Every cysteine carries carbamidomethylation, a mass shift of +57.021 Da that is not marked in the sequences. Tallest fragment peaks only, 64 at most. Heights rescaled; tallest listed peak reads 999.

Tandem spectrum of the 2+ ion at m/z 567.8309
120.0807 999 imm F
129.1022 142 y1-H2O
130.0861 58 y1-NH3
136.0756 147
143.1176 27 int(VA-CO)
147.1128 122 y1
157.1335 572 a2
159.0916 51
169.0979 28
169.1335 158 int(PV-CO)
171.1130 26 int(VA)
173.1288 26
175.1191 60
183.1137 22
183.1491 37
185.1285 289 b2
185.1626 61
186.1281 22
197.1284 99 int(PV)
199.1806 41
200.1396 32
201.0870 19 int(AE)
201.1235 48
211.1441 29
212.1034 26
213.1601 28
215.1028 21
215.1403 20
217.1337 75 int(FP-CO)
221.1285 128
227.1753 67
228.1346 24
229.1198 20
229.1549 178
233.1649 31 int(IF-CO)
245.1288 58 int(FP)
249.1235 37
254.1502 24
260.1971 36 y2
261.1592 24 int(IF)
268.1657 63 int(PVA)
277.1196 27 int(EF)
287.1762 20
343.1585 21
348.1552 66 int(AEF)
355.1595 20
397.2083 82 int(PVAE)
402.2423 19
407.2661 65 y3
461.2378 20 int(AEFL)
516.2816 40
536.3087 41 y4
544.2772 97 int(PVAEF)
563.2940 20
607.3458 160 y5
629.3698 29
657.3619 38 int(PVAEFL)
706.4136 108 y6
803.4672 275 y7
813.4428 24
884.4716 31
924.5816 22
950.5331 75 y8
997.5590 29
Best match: AIFPVAEFLK
Est. probability: 0.99
PTMs: none
Calculated monoisotopic mass: 1133.6485 Da
Bonds covered: 8 of 9
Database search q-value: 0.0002
Order not fixed by the main ion series: A1-I2
Further peaks fit a co-eluting peptide: TFEVNILAHIWTTR (3+, m/z 567.64): y1 175.1191, b2 249.1235, y4 563.2940, y6 813.4428, y7 884.4716, y8 997.5590

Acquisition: Protease for the digest: trypsin. Which instrument and fragmentation? Q Exactive HF and HCD.